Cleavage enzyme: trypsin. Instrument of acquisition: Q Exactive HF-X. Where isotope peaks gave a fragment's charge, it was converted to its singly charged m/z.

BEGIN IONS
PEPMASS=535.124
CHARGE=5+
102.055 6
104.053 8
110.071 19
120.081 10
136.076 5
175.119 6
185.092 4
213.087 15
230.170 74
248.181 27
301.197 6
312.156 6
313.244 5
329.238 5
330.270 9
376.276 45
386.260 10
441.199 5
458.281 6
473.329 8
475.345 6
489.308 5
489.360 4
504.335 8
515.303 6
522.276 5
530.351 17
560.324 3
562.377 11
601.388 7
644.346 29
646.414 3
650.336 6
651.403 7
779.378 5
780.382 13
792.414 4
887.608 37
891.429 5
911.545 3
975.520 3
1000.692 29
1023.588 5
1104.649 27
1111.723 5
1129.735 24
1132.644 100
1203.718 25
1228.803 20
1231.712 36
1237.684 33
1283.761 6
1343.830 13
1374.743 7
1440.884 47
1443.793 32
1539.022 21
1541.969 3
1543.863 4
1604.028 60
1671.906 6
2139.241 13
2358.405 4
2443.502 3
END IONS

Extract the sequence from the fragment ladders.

The neutral mass of the precursor (m/z 535.124, 5+) is 2670.584 Da.

Beginning at water plus a proton (19.018), read the y ions from the C-terminus:
y1 376.276: +357.258 = K(+229.16)
y2 473.329: +97.053 = P
y3 530.351: +57.022 = G
y4 887.608: +357.257 = K(+229.16)
y5 1000.692: +113.084 = L/I
y6 1129.735: +129.043 = E
y7 1228.803: +99.068 = V
y8 1343.830: +115.027 = D
y9 1440.884: +97.054 = P
Beyond the last y ion, up to the whole peptide (MH+): 1230.71 = a stretch that the mass alone does not identify

b series, read from the N-terminus, beginning at a proton (1.007):
b1 329.238: +328.231 = V with the terminal +229.16
b2 458.281: +129.043 = E
b3 515.303: +57.022 = G
b4 644.346: +129.043 = E
b6 1132.644: +488.298 = a gap consistent with K(+229.16) + M
b7 1231.712: +99.068 = V
b9 1443.793: +212.081 = a gap consistent with D + P
b11 1671.906: +228.113 = a gap consistent with D + L/I, or E + V, or M + P

Together the steps give [+229.1629]-VEGE<gap 488.298>VPDVELK[+229.1629]GPK[+229.1629], with each open stretch written as its mass. Any L could be I.

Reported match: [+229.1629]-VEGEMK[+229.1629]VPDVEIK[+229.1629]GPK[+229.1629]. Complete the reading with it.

MK[+229.1629] accounts for the 488.298 gap (calc. 488.298).
Calculated mass 2670.580 Da; observed 2670.584 Da.

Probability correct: 0.99
Peak labels:
y1	376.276
y2	473.329
y3	530.351
y4	887.608
y5	1000.692
y6	1129.735
y7	1228.803
y8	1343.830
y9	1440.884
b1	329.238
b2	458.281
b3	515.303
b4	644.346
b6	1132.644
b7	1231.712
b9	1443.793
b11	1671.906
y6-H2O	1111.723
a6	1104.649
a7	1203.718
internal PD-CO	185.092
internal PD	213.087
internal VPD	312.156
internal PDVE	441.199
internal MK[+229.1629]	489.308
internal PDVEIK[+229.1629]	911.545
E immonium	102.055
M immonium	104.053
cleaved tag	230.170